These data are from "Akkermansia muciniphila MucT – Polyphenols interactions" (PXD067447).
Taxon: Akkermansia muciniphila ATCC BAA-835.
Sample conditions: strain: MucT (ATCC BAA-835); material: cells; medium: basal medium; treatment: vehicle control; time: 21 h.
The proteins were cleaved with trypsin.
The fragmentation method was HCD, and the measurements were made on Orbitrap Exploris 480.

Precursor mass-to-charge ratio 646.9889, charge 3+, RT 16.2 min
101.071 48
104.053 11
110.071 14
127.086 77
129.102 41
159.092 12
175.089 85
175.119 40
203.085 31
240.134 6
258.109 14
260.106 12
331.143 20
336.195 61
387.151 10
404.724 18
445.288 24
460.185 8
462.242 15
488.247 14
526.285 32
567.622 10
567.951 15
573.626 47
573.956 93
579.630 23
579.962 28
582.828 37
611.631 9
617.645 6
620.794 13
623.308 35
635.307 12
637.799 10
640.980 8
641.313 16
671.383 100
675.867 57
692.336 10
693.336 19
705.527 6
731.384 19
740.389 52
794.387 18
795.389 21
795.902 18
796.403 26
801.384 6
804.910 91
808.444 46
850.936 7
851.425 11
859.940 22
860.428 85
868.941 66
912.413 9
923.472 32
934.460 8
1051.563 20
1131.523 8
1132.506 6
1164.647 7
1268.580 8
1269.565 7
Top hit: AMQEEWLKDHPEAAKR
Conf.: 99%
Chemical formula: C84H131N25O26S
Monoisotopic mass: 1937.9418 Da
Error: +1.6 ppm
Cleavages seen: 12 of 15
Measured neutral mass: 1937.945 Da
Order not shown by the fragments: P11-E12, A13-K15
Labelled peaks: 175.119 y1 | 445.288 y4 | 671.383 y6 | 336.195 y6++ | 808.444 y7 | 404.724 y7++ | 923.472 y8 | 462.242 y8++ | 1051.563 y9 | 526.285 y9++ | 1164.647 y10 | 582.828 y10++ | 675.867 y11++ | 740.389 y12++ | 804.910 y13++ | 868.941 y14++ | 579.630 y14+++ | 934.460 y15++ | 623.308 y15+++ | 203.085 b2 | 331.143 b3 | 460.185 b4 | 1131.523 b9 | 1268.580 b10 | 731.384 y12-H2O++ | 795.902 y13-H2O++ | 796.403 y13-NH3++ | 859.940 y14-H2O++ | 860.428 y14-NH3++ | 175.089 a2 | 640.980 prec-H2O+++ | 641.313 prec-NH3+++ | 258.109 internal-QE | 260.106 internal-MQ | 387.151 internal-QEE | 101.071 imm. Q | 104.053 imm. M | 110.071 imm. H | 159.092 imm. W | 579.962 y14+++ 13C